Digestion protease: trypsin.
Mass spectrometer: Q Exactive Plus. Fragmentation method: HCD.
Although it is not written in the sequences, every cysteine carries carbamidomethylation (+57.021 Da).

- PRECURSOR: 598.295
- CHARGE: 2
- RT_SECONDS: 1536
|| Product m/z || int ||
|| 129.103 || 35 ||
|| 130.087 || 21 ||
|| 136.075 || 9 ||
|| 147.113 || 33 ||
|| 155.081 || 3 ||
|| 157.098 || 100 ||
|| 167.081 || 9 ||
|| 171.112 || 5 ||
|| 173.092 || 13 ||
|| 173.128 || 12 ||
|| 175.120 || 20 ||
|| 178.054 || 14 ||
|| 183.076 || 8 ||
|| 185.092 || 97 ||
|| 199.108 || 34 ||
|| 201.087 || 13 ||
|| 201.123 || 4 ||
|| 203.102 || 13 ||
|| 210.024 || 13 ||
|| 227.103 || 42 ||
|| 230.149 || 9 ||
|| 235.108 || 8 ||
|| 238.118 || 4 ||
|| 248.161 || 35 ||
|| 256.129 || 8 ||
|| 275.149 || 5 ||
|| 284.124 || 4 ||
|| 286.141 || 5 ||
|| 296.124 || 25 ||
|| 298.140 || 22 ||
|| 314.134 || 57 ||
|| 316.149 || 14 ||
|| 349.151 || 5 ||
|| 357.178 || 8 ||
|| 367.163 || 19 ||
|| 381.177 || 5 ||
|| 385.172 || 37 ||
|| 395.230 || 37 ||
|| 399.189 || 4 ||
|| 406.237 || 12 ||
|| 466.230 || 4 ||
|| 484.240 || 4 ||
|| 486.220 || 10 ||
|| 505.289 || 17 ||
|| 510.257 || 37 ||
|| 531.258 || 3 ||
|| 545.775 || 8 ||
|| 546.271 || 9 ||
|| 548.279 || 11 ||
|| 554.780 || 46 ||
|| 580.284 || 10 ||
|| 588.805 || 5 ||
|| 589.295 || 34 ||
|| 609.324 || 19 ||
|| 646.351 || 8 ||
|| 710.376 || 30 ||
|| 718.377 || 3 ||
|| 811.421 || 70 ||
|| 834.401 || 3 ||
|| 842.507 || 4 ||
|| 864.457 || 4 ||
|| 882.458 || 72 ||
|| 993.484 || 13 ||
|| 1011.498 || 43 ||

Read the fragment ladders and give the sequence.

The precursor, m/z 598.295 with charge state 2+, has neutral mass 1194.575 Da.

Beginning at water plus a proton (19.018), read the y ions from the C-terminus:
y1 147.113: +128.095 = K
y2 248.161: +101.048 = T
y3 395.230: +147.069 = F
y4 510.257: +115.027 = D
y5 609.324: +99.067 = V
y6 710.376: +101.052 = T
y7 811.421: +101.045 = T
y8 882.458: +71.037 = A
y9 1011.498: +129.040 = E
MH+ minus the last y ion: 184.08 = a gap that fits P + S (order open)

b-ion series, N-terminus onward, starting at 1.007 (a proton):
b2 185.092: +184.085 = a gap that fits P + S (order open)
b3 314.134: +129.042 = E
b4 385.172: +71.038 = A
b5 486.220: +101.048 = T

What the steps support is (184.085 Da)EATTVDFTK; they leave the rest open.

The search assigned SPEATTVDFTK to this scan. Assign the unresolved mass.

Gap 184.085 -> SP (184.085)
The whole peptide comes to 1194.577 Da, against 1194.575 measured.

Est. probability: 0.99
Fragment ions: y1-H2O (129.103), y1-NH3 (130.087), y1 (147.113), internal AT-H2O (155.081), a2 (157.098), b2-H2O (167.081), internal AT (173.092), internal TV-CO (173.128), internal EA-H2O (183.076), b2 (185.092), internal PE-CO (199.108), internal EA (201.087), internal TV (201.123), internal TT (203.102), internal PE (227.103), y2-H2O (230.149), y2 (248.161), a3 (286.141), b3-H2O (296.124), internal PEA (298.140), b3 (314.134), internal TVD (316.149), a4 (357.178), b4-H2O (367.163), b4 (385.172), y3 (395.230), internal PEAT (399.189), b5 (486.220), y4 (510.257), y10-H2O^2 (545.775), y10-NH3^2 (546.271), y10^2 (554.780), p-H2O^2 (589.295), y5 (609.324), y6 (710.376), y7 (811.421), y8 (882.458), y9-H2O (993.484), y9 (1011.498)